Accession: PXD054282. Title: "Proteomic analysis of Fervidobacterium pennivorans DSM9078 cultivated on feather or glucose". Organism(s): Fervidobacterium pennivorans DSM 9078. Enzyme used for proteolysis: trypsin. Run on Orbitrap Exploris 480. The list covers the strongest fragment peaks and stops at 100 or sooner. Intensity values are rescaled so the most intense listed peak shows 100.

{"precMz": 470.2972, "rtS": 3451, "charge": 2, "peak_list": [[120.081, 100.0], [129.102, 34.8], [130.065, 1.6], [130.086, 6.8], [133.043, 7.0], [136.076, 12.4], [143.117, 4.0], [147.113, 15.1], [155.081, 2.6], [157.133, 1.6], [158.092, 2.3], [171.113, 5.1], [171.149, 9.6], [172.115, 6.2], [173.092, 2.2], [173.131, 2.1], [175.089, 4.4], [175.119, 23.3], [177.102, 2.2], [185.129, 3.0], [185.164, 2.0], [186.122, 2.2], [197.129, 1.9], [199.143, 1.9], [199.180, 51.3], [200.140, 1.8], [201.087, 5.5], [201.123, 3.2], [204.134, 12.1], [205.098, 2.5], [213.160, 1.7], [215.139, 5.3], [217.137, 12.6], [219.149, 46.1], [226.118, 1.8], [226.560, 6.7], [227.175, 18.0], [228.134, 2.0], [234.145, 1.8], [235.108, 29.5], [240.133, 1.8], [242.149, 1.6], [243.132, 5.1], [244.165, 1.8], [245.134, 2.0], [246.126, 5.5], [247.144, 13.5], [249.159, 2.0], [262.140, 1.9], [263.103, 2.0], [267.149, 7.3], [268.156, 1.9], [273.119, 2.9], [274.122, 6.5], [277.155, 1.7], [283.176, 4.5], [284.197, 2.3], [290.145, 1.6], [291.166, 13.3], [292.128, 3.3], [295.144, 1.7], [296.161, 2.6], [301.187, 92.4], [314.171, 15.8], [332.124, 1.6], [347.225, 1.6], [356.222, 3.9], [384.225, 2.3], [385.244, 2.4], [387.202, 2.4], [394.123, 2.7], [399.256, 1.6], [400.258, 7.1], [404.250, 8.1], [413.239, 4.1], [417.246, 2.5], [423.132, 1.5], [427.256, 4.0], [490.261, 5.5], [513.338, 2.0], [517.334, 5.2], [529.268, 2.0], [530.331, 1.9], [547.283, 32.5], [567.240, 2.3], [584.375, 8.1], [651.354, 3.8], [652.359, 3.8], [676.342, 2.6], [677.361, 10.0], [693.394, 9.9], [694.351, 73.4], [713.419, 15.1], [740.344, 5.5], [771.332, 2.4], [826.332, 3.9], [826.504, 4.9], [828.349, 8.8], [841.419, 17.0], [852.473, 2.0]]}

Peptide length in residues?
9 residues long.

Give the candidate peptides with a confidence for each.
ILEALVPGK
Confidence: secure

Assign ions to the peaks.
129.102 → y1-H2O
130.086 → y1-NH3
147.113 → y1
186.122 → y2-H2O
199.180 → a2
204.134 → y2
227.175 → b2
283.176 → y3-H2O
284.197 → internal ALV
296.161 → internal LEA-H2O
301.187 → y3
314.171 → internal LEA
400.258 → y4
413.239 → internal EALV
427.256 → b4
513.338 → y5
584.375 → y6
713.419 → y7
826.504 → y8
Probably mixed in: VFFGSIDR [z=2] - y1 175.119, b2 247.144, y2 290.145, y4 490.261, y5 547.283, b6 651.354, y6 694.351, y7 841.419